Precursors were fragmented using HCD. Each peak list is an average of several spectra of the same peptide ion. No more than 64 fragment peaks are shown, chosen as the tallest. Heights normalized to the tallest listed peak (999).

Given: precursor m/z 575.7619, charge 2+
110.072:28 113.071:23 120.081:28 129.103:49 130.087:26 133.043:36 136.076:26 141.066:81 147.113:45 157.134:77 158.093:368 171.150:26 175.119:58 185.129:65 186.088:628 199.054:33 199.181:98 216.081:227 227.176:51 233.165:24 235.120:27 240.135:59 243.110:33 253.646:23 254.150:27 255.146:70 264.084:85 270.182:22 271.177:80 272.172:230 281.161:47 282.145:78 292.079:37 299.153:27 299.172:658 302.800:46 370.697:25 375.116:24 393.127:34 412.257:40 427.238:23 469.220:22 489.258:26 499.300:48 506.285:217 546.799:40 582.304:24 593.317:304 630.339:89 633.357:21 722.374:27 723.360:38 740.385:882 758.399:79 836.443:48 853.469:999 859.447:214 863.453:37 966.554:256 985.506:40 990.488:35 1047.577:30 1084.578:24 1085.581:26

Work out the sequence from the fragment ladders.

Since the precursor at m/z 575.7619 has charge 2+, its neutral mass is 1149.509 Da.

y ladder (C-terminus first), start = water + proton (19.018):
y1 175.119: +156.101 = R
y2 272.172: +97.053 = P
y4 499.300: +227.128 = perhaps A + R, or L/I + N, or Q + V (order unknown)
y5 630.339: +131.039 = M
y6 758.399: +128.060 = Q
y7 859.447: +101.048 = T
y8 990.488: +131.041 = M
Beyond the last y ion, up to the whole peptide (MH+): 160.03 = perhaps C + G (order unknown)

For the b series, read from the N-terminus and start from a proton (1.007):
b 292.079: +291.072 = a gap, not read here
b 393.127: +101.048 = T

Result: {160.03}MTQM{227.128}PR, incomplete where a mass is shown.

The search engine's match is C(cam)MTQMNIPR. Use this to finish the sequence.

- C(cam): calculated 160.031, observed 160.03
- NI: calculated 227.127, observed 227.128
Whole peptide: calculated 1149.509 Da, measured 1149.509.

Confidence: 99%
What each peak is:
mz,ion
175.12,y1 +R
272.17,y2 +P
499.30,y4 +NI
630.34,y5 +M
758.40,y6 +Q
859.45,y7 +T
990.49,y8 +M
292.08,b2 +C(cam)M
393.13,b3 +T
158.09,y1-NH3
255.15,y2-NH3
375.12,b3-H2O
133.04,a1
264.08,a2